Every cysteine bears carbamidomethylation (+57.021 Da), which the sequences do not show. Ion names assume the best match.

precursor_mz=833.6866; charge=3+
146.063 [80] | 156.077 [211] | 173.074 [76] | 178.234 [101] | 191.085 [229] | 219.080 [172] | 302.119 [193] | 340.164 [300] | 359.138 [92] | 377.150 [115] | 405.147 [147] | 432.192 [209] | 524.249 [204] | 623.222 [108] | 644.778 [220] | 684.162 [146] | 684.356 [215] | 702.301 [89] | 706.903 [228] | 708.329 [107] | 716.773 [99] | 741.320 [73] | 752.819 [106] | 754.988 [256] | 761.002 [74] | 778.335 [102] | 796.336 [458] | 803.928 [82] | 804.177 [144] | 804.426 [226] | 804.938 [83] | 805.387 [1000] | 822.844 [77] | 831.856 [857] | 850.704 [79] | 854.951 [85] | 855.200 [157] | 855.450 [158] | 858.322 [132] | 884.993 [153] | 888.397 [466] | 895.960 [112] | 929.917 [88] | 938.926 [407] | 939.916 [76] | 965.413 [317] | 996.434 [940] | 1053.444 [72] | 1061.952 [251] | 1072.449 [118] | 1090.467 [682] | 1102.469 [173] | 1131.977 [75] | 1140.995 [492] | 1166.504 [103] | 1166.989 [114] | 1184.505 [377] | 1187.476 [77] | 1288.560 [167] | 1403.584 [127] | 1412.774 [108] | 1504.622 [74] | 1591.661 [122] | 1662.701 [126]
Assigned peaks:
y1 +H 156.08
y3 +PS 340.16
y5 +PS 524.25
y7 +PS 708.33
y8 +P 805.39
y9 +C 965.41
y10 +H 1102.47
y11 +W 1288.56
y11^2 644.78
y12 +D 1403.58
y12^2 702.30
y13 +T 1504.62
y13^2 752.82
y14 +S 1591.66
y14^2 796.34
y15 +A 1662.70
y15^2 831.86
y16^2 +L 888.40
y17^2 +T 938.93
y18^2 +D 996.43
y19^2 +M 1061.95
y20^2 +G 1090.47
y21^2 +T 1141.00
y22^2 +S 1184.51
b2 +MS 219.08
b4 +TG 377.15
b6 +MD 623.22
y15-18^2 822.84
y17-18^2 929.92
y21-18^2 1131.98
b3-18 302.12
b4-18 359.14
a2 191.09
TGMD internal 405.15
Rank 1: MSTGMDTLASTDWHCPPSPSPSH
Assignment confidence: 99%
Theoretical neutral mass: 2498.0301 Da; Precursor error: +3.2 ppm; Bond coverage: 19 of 22; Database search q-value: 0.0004; Precursor neutral mass: 2498.038 Da; Termini: one end was not made by the enzyme; Stretches of unproven order: P17-S18, P19-S20, P21-S22

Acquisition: enzyme=trypsin. Note that the data were acquired on Orbitrap Fusion Lumos with HCD fragmentation.